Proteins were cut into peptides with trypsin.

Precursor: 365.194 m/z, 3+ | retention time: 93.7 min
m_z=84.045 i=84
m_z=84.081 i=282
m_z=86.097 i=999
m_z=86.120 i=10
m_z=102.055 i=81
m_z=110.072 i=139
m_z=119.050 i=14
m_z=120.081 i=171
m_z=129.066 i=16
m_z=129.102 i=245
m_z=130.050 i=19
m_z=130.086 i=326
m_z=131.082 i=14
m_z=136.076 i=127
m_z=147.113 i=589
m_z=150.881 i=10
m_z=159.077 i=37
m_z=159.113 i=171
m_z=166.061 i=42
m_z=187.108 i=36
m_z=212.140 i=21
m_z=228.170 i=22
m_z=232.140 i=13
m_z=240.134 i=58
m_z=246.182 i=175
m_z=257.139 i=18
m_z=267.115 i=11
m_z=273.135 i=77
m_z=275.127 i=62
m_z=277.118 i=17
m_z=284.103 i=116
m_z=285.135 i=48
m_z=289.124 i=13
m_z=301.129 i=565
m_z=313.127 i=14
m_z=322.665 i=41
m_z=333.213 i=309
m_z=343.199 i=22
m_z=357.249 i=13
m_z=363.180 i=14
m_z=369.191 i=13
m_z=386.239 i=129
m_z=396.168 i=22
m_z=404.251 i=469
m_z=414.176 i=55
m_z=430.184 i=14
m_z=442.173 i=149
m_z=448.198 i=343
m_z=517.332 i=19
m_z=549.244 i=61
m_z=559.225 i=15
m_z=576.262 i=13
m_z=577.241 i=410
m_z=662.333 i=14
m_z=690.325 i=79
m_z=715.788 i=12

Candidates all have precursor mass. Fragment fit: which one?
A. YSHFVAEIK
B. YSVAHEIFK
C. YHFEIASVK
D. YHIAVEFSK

Chosen: C (YHFEIASVK).

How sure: 0.99
Fragment matches:
- 86.097: Imm-L/I
- 147.113: y1
- 301.129: b2
- 404.251: y4
- 577.241: b4
- 448.198: b3
- 130.086: y1-NH3
- 333.213: y3
- 84.081: Imm-K-NH3
- 129.102: y1-H2O
- 246.182: y2
- 120.081: Imm-F
- 159.113: internal-SV-CO
- 110.072: Imm-H
- 386.239: y4-H2O
- 136.076: Imm-Y
- 84.045: Imm-E-H2O
- 102.055: Imm-E
- 690.325: b5
- 273.135: a2
- 549.244: a4
- 414.176: internal-HFE
- 285.135: internal-HF
- 159.077: internal-AS
- 187.108: internal-SV
- 228.170: y2-H2O
- 396.168: internal-HFE-H2O
- 517.332: y5
- 257.139: internal-HF-CO
- 277.118: internal-FE
- 559.225: b4-H2O
- 662.333: a5
- 131.082: internal-AS-CO
- 430.184: b3-H2O
- 289.124: b4++